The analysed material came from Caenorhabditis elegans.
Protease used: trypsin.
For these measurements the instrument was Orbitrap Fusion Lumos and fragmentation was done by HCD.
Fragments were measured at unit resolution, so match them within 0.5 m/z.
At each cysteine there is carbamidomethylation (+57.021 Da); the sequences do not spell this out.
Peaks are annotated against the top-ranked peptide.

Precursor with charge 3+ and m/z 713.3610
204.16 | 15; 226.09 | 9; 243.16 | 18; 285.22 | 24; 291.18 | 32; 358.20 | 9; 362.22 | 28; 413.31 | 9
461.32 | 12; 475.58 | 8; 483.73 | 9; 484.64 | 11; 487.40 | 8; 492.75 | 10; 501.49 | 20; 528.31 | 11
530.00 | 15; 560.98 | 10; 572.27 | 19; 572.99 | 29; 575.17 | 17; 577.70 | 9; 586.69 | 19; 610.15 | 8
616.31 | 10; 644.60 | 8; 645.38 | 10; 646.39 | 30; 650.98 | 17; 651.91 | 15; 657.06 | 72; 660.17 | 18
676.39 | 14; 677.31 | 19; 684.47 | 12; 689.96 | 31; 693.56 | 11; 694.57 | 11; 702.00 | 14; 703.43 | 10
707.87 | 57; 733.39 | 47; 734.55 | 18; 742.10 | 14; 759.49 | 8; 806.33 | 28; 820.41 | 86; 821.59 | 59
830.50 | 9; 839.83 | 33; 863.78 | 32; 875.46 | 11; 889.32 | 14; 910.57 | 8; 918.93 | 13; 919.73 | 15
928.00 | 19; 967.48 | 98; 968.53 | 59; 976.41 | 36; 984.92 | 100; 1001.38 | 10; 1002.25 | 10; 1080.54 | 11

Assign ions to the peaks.
204.16 y(2)+, 291.18 y(3)+, 362.22 y(4)+, 461.32 y(5)+, 676.39 y(7)+, 733.39 y(8)+, 820.41 y(9)+, 967.48 y(10)+, 1080.54 y(11)+, 742.10 y(14)++, 863.78 y(16)++, 984.92 y(18)++, 657.06 y(18)+++, 689.96 y(19)+++, 285.22 b(3)+, 413.31 b(4)+, 528.31 b(5)+, 530.00 b(9)++, 660.17 b(11)++, 703.43 b(12)++, 839.83 b(15)++, 830.50 b(15)-H2O++, 734.55 y(8)+ isotope, 821.59 y(9)+ isotope, 968.53 y(10)+ isotope

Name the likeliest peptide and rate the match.
AVNQDKKNCLFSGTNVASGK
How sure: 99%

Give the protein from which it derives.
Calcium-transporting ATPase (sca-1, G5EEK8), residues 201 to 220.

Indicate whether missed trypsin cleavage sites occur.
2 found, after K6 and K7.